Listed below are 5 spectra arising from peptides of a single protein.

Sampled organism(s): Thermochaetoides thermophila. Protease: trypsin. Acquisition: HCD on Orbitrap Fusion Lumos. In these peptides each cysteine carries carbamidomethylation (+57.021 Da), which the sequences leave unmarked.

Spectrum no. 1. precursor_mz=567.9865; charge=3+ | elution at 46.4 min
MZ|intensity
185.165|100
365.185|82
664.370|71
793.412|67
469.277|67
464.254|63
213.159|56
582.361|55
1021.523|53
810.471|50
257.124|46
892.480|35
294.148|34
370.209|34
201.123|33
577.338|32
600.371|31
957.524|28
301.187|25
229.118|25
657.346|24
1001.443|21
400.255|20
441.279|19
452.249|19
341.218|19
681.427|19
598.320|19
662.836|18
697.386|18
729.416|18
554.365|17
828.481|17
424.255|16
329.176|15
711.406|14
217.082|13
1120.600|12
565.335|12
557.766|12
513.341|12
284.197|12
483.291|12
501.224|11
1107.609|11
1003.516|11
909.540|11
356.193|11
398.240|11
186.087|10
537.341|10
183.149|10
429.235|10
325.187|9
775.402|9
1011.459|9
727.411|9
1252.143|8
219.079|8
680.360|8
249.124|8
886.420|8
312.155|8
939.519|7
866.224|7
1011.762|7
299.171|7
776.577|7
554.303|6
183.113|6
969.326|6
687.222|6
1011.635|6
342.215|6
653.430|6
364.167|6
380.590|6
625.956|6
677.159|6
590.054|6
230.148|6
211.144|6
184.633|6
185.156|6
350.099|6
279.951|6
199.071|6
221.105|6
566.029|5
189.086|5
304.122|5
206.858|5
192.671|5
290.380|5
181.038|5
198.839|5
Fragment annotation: a2 185.165, y3 365.185, y6 664.370, y7 793.412, b5 469.277, y4 464.254, b2 213.159, b6 582.361, y9 1021.523, b8 810.471, AGQ internal 257.124, y8 892.480, y2 294.148, IAGQ internal 370.209, SL internal 201.123, y5 577.338, y6-CH4SO 600.371, y9-CH4SO 957.524, y3-CH4SO 301.187, VE internal 229.118, y4-CH4SO 400.255, a5 441.279, b5-NH3 452.249, b4 341.218, b7 681.427, y7-CH4SO 729.416, a6 554.365, y8-CH4SO 828.481, ES internal 217.082, y10 1120.600, b6-NH3 565.335, y5-CH4SO 513.341, b3 284.197, b11-H2O 1107.609, y9-H2O 1003.516, b9 909.540, GQLV internal 398.240, GQ internal 186.087, VESL internal 429.235, y7-H2O 775.402, AM(+15.99) internal 219.079, GQL internal 299.171, SL-H2O internal 183.113, a7 653.430, y2-CH4SO 230.148, ES-H2O internal 199.071, ES-CO internal 189.086
Suggested sequence: VIAGQLVEVESLVAM(+15.99)K
Probability: 99%

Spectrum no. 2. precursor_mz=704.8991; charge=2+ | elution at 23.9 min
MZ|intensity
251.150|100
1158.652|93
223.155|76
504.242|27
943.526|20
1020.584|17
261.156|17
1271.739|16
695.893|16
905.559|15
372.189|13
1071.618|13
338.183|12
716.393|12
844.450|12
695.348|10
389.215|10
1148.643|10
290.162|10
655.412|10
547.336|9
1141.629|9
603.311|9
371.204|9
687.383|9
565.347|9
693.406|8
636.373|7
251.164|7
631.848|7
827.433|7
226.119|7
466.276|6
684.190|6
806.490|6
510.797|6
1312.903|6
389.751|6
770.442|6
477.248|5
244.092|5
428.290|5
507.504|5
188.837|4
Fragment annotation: b2 251.150, y10 1158.652, a2 223.155, y4 504.242, y8 943.526, b9 1020.584, y2 261.156, y11 1271.739, precursor-H2O++ 695.893, b8 905.559, y3-NH3 372.189, y9 1071.618, b3 338.183, y6 716.393, y7 844.450, y3 389.215, b10 1148.643, b5-H2O 547.336, y10-NH3 1141.629, y5 603.311, y3-H2O 371.204, b5 565.347, b6 693.406, y11++ 636.373, b11++ 631.848, y7-NH3 827.433, b4 466.276, b7 806.490, b9++ 510.797, DQ internal 244.092, LSKV internal 428.290
Suggested sequence: HLSKVQLVDQNK
Probability: 99%

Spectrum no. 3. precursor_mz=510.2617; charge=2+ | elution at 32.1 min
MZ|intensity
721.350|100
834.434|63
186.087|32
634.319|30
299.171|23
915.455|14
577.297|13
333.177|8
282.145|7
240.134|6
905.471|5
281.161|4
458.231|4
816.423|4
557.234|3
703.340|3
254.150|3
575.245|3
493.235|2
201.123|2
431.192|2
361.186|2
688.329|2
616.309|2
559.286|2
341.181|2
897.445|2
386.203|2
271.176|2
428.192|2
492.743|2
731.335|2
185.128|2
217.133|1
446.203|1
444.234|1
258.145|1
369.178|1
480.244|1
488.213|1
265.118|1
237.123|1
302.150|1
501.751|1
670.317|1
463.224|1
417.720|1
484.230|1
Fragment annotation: y7 721.350, y8 834.434, b2 186.087, y6 634.319, b3 299.171, y5 577.297, y3 333.177, b3-NH3 282.145, y9 905.471, b3-H2O 281.161, y8-H2O 816.423, y7-H2O 703.340, LS internal 201.123, PFGE internal 431.192, y6-H2O 616.309, y5-H2O 559.286, b4 386.203, a3 271.176, AL internal 185.128, y9-H2O++ 444.234, y2-H2O 258.145, b4-NH3 369.178, y4 480.244, GPF internal 302.150, precursor-NH3++ 501.751, b7-NH3 670.317, y8++ 417.720
Suggested sequence: NALSGPFGEK
Probability: 99%

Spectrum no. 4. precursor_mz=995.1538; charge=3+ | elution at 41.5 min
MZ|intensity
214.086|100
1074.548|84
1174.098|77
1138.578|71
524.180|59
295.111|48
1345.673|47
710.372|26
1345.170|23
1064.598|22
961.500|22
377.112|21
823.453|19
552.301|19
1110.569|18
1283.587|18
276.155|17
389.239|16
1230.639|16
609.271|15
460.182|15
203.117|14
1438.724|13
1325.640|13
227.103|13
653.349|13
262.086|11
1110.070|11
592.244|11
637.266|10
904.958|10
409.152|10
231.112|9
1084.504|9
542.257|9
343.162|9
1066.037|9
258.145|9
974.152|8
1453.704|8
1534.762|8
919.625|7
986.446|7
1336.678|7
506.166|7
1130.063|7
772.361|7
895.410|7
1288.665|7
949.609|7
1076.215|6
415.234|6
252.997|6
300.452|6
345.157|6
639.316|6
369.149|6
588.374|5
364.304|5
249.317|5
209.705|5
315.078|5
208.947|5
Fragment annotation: y20++ 1074.548, y23++ 1174.098, y22++ 1138.578, b4 524.180, b2 295.111, y26++ M+1 1345.673, y6 710.372, y26++ 1345.170, y9 1064.598, y18++ 961.500, M(+15.99)ND internal 377.112, y7 823.453, y4 552.301, y21++ M+1 1110.569, y2 276.155, y3 389.239, y24++ 1230.639, a5 609.271, b4-CH4SO 460.182, PE internal 227.103, y5 653.349, M(+15.99)N internal 262.086, y21++ 1110.070, b5 637.266, y17++ 904.958, b3 409.152, b2-CH4SO 231.112, NDI internal 343.162, y20-NH3++ 1066.037, y2-H2O 258.145, b4-H2O 506.166, y22-NH3++ 1130.063, b8-CH4SO 772.361, b3-CH4SO 345.157
Suggested sequence: FM(+15.99)NDIAGAPELGSTGRGNDLQIGTYLEK
Probability: 99%

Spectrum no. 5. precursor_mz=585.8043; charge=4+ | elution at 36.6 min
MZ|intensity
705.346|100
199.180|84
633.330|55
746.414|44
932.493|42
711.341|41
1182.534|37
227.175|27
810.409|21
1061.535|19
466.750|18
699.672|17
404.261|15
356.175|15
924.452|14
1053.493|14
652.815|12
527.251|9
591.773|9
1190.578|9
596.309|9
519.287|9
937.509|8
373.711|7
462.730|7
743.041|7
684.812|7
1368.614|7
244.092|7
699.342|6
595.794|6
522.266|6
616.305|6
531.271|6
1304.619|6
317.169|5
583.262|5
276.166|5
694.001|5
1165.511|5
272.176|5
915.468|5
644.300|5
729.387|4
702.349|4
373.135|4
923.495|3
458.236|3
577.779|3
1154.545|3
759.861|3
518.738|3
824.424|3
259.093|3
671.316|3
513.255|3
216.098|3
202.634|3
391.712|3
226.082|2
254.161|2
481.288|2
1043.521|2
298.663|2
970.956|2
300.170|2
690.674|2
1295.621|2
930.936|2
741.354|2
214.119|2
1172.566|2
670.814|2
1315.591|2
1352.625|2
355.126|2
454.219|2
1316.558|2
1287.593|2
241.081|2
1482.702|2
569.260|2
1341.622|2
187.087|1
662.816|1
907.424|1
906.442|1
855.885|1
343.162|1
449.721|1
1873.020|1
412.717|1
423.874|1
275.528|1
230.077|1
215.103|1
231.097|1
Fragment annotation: y17+++ 705.346, a2 199.180, y5 633.330, y6 746.414, y7 932.493, PRLNDD internal 711.341, b2 227.175, y8 1061.535, y7++ 466.750, y3 404.261, y10++ 652.815, y9 1190.578, y4 519.287, b8 937.509, y6++ 373.711, y18+++ 743.041, NE internal 244.092, y9++ 595.794, y8-H2O++ 522.266, y5-NH3 616.305, y8++ 531.271, y10 1304.619, y5++ 317.169, y14+++ 583.262, y2 276.166, WI-CO internal 272.176, y7-NH3 915.468, y10-NH3++ 644.300, y6-NH3 729.387, y11++ 702.349, NEE internal 373.135, y7-NH3++ 458.236, y12++ 759.861, EE internal 259.093, NE-CO internal 216.098, y3++ 202.634, NE-H2O internal 226.082, PR internal 254.161, PRLN internal 481.288, y8-H2O 1043.521, WI internal 300.170, y15++ 930.936, VN internal 214.119, y9-H2O 1172.566, NEE-H2O internal 355.126, y10-NH3 1287.593, EE-H2O internal 241.081, LND internal 343.162, ND internal 230.077, DV internal 215.103, EE-CO internal 231.097
Suggested sequence: ILPRLNDDVNEEWINDKTR
Probability: 99%

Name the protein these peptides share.
NADH-ubiquinone oxidoreductase 78 kDa subunit, mitochondrial (CTHT_0005960, G0RYA1, Chaetomium thermophilum).

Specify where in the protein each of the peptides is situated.
FMNDIAGAPELGSTGRGNDLQIGTYLEK (197-224), ILPRLNDDVNEEWINDKTR (285-303), VIAGQLVEVESLVAMK (353-368), NALSGPFGEK (469-478), HLSKVQLVDQNK (676-687).

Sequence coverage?
Covered: 85 of 750 residues = 11%.